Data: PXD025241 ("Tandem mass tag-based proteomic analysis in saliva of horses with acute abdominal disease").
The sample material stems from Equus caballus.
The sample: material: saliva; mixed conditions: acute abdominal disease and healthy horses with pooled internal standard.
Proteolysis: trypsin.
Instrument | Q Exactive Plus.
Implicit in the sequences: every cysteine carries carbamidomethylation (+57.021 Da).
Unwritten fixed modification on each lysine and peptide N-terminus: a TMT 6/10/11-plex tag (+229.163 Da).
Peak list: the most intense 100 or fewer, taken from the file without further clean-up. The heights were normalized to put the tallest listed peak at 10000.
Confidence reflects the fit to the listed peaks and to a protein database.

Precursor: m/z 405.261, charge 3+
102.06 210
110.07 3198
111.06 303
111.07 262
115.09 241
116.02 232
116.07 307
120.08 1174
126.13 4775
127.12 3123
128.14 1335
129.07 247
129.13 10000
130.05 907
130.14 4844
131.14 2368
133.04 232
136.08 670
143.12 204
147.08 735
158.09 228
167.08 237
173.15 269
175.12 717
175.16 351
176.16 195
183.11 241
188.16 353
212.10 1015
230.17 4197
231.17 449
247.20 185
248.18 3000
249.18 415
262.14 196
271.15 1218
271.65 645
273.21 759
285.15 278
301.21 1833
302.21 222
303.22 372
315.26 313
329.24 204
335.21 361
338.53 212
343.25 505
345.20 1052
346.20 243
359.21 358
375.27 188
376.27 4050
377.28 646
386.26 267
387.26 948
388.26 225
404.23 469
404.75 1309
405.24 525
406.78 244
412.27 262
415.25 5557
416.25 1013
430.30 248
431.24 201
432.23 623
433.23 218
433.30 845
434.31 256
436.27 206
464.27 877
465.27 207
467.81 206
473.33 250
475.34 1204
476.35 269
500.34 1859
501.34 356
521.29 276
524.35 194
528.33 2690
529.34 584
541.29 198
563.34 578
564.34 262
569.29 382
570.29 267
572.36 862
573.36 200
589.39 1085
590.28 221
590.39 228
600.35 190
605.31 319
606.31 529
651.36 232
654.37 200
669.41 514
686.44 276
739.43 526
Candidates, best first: {"ANLPNVK": "99%"}
Calculated monoisotopic mass: 1212.7596 Da; Intensity explained: 63%; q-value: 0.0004; From protein: Polymeric immunoglobulin receptor (PIGR, A0A9L0T780); Protein positions: 257-263; Organism: Equus caballus; Precursor neutral mass: 1212.761 Da; Stretches of unproven order: none
Ion assignments:
126.13: tag reporter
127.12: tag reporter
128.14: tag reporter
129.13: tag reporter
130.14: tag reporter
131.14: tag reporter
230.17: whole tag
231.17: whole tag isotope
273.21: a1
301.21: b1
302.21: b1 isotope
335.21: y4-NH3++
376.27: y1
377.28: y1 isotope
387.26: a2
388.26: a2 isotope
415.25: b2
416.25: b2 isotope
475.34: y2
476.35: y2 isotope
500.34: a3
501.34: a3 isotope
528.33: b3
529.34: b3 isotope
572.36: y3-NH3
573.36: y3-NH3 isotope
589.39: y3
590.39: y3 isotope
669.41: y4-NH3
686.44: y4
739.43: b5